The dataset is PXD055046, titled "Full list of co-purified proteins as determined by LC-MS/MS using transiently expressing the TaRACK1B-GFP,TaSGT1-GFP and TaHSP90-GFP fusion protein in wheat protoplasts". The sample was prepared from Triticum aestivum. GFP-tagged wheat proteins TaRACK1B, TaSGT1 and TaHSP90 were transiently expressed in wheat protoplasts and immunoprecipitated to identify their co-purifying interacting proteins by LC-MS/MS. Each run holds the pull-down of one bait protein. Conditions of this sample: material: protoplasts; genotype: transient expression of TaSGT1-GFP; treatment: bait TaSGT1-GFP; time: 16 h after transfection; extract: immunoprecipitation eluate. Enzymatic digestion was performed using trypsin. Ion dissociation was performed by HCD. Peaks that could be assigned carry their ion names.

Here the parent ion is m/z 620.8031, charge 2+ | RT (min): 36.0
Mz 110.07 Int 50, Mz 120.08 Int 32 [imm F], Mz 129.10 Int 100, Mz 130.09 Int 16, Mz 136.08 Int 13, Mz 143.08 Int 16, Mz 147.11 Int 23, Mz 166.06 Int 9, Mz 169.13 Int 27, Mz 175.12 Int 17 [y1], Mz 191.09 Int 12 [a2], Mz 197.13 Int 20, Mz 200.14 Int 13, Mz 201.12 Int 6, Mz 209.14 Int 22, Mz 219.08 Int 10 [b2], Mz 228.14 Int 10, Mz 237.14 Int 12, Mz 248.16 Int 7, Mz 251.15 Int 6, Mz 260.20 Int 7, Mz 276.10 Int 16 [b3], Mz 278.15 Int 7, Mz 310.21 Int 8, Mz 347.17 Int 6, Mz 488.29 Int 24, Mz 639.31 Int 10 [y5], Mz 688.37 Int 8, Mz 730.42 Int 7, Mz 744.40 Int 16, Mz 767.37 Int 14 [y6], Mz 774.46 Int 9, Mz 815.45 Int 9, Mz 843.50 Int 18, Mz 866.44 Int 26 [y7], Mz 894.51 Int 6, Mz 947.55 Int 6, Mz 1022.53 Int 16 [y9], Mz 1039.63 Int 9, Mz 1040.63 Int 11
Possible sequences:
1. SMGVVQFDTTR 0.99
PTMs: none
Molecular formula: C52H85N15O18S
Calculated monoisotopic mass: 1239.5918 Da
Intensity explained: 23%
Bonds covered: 6 of 10
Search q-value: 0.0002
Measured neutral mass: 1239.592 Da
Order not shown by the fragments: S1-M2, F7-T10